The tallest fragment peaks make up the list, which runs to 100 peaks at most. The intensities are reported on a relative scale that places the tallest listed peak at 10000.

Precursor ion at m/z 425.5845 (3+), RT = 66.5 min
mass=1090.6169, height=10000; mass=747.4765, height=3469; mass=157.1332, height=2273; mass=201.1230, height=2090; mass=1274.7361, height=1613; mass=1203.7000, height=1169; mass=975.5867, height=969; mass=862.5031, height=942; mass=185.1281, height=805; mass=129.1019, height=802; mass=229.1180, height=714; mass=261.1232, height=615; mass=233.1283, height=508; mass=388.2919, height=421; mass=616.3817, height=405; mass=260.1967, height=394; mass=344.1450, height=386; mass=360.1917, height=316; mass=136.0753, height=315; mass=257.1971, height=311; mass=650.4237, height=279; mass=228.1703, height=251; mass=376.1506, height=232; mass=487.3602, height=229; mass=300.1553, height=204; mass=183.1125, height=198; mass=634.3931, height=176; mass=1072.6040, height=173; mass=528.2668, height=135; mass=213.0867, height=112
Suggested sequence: ALDLDPYVKKL - high
Modifications: none
Error: +2.7 ppm
Intensity explained: 96%
From protein: SNARE-associated protein Snapin (SNAPIN, O95295)
Observed mass: 1273.732 Da
Order not fixed by the main ion series: K10-L11
Labelled peaks: 1090.62 y9; 747.48 y6; 157.13 a2; 201.12 LD-CO internal; 1274.74 precursor; 1203.70 y10; 975.59 y8; 862.50 y7; 185.13 b2; 229.12 LD internal; 261.12 PY internal; 233.13 PY-CO internal; 388.29 y3; 616.38 PYVKK internal; 260.20 y2; 344.15 DLD internal; 360.19 PYV internal; 136.08 imm(Y); 257.20 KK internal; 650.42 y5; 228.17 VK internal; 376.15 DPY internal; 487.36 y4; 300.16 b3; 1072.60 y9-H2O; 528.27 b5; 213.09 DP internal

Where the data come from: Species: Homo sapiens. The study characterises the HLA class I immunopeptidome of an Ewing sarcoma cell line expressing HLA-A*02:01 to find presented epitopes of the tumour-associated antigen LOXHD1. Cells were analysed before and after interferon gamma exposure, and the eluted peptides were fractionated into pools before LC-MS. Sample conditions: run type: fraction series; strain: SK-N-MC expressing HLA-A*02:01; material: cells; health: Ewing sarcoma; treatment: untreated; extract: HLA class I peptides (bb7.2 immunoprecipitation); fraction: 5. The samples were not digested with a protease. Which instrument? Orbitrap Fusion.